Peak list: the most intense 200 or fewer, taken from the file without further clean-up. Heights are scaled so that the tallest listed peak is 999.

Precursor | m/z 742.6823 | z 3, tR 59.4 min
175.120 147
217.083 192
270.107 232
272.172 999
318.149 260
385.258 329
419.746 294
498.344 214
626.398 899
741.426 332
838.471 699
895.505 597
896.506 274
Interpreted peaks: 175.12 is y1, 272.17 is y2, 385.26 is y3, 498.34 is y4, 626.40 is y6, 838.47 is y8, 419.75 is y8^2, 895.51 is y9, 318.15 is b3, 217.08 is int SE, 270.11 is int GPD, 896.51 is y9+i
Call: M[+15.9949]AVFGFEMSEDAGPDGALLPR (prob. 0.85); else another sequence or form (prob. 0.15)
Chemical formula: C97H148N24O32S2
Matched intensity: 94%
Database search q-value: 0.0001
Protein's organism: Mus musculus
Observed mass: 2225.025 Da

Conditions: Origin (species): Mus musculus. Digestion: trypsin. For these measurements the instrument was Q Exactive.